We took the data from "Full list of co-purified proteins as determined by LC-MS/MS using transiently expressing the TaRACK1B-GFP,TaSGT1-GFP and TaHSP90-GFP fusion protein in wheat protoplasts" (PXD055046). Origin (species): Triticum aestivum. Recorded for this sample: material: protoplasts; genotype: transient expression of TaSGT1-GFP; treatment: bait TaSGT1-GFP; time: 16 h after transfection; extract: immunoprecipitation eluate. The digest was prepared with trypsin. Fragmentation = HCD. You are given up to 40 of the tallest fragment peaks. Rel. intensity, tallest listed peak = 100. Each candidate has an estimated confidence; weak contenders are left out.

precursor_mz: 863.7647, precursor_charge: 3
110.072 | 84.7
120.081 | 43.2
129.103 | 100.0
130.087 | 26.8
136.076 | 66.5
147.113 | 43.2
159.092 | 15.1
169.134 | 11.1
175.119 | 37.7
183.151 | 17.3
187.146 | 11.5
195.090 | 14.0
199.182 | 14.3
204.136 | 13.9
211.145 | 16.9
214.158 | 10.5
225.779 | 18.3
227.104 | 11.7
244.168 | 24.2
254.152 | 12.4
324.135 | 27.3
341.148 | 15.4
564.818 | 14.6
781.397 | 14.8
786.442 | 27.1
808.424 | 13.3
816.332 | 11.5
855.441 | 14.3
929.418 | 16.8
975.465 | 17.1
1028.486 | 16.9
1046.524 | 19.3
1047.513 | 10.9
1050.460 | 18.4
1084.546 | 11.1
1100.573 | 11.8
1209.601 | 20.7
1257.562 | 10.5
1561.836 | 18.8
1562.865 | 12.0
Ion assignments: Imm-H = 110.07 | y1-H2O = 129.10 | y1-NH3 = 130.09 | Imm-Y = 136.08 | y1 = 147.11 | internal-GH = 195.09 | y2 = 204.14 | internal-VPG = 254.15 | b3 = 324.14 | y15²⁺ = 781.40 | y8 = 808.42 | b7 = 816.33 | b8 = 929.42 | b9 = 1028.49 | y10 = 1046.52 | y11 = 1209.60 | y15 = 1561.84
Sequences that fit: {"EGHVDYDLVPGVVYTHPEVASVGK and a sodium ion in place of a proton (+21.982 Da), position not fixed by the fragments": "uncertain"}